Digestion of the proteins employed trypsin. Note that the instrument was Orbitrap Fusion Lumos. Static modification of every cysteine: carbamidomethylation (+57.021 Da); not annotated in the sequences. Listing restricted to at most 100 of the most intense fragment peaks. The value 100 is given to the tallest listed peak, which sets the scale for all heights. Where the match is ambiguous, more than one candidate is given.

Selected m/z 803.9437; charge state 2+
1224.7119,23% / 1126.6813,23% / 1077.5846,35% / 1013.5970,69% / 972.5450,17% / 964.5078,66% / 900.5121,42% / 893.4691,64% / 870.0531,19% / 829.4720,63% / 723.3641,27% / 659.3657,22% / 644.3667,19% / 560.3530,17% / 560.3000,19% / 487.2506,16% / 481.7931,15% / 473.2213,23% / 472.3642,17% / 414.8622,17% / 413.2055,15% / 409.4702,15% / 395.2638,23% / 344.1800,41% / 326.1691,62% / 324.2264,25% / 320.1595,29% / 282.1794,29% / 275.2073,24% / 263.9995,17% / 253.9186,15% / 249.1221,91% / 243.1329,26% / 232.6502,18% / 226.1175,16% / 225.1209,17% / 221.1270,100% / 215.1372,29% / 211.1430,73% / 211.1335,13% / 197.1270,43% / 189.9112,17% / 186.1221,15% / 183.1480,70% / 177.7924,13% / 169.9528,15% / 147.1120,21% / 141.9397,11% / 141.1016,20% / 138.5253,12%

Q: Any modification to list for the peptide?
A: Yes, modified as follows: oxidation on M12.

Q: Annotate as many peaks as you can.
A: y1 +K at 147.11 | y2 +K at 275.21 | y6 at 723.36 | y8 +GI at 893.47 | y9 +A at 964.51 | y10 +I at 1077.58 | y12^2+ +PI at 644.37 | b2 +TF at 249.12 | b3 +A at 320.16 | y5-CH4SO at 560.30 | y6-CH4SO at 659.37 | y8-CH4SO at 829.47 | y9-CH4SO at 900.51 | y10-CH4SO at 1013.60 | y11-CH4SO at 1126.68 | a2 at 221.13 | int(API) at 282.18 | int(PII) at 324.23 | int(APII) at 395.26

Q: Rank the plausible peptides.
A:
  TFAPIIAGIVSM(ox)DKK - 0.99

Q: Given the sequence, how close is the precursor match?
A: The error is -4.5 ppm relative to the theoretical m/z of 803.9473.